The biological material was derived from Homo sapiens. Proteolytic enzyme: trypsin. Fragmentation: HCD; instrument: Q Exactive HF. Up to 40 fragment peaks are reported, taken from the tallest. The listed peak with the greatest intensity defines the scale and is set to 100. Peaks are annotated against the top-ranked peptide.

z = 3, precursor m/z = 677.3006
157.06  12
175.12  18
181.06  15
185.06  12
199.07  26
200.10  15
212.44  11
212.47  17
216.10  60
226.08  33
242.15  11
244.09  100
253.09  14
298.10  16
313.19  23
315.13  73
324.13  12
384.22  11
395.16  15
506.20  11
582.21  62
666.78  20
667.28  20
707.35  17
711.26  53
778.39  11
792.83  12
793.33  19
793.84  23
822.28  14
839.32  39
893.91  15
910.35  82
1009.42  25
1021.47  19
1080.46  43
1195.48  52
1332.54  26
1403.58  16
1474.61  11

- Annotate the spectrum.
  175.12	y1 +R
199.07	y2^2 +C[Cysteinyl]
582.21	y4 +GQ
711.26	y5 +E
839.32	y6 +Q
910.35	y7 +A
1009.42	y8 +V
1080.46	y9 +A
1195.48	y10 +D
1332.54	y11 +H
666.78	y11^2
1403.58	y12 +A
1474.61	y13 +A
244.09	b2 +NE
315.13	b3 +A
1021.47	b10
822.28	y6-NH3
792.83	y14-H2O^2
793.33	y14-NH3^2
226.08	b2-H2O
298.10	b3-NH3
216.10	a2
200.10	int(QA)
242.15	int(IQ)
253.09	int(HD)
313.19	int(AIQ)
384.22	int(AIQA)
667.28	y11^2 iso1
793.84	y14-NH3^2 iso1

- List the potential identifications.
    NEAIQAAHDAVAQEGQC[Cysteinyl]R | 85%

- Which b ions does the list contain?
  b2, b3 and b10.

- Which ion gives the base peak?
  That peak, m/z 244.09, is b2: the first 2 residues (NE), charge 1+.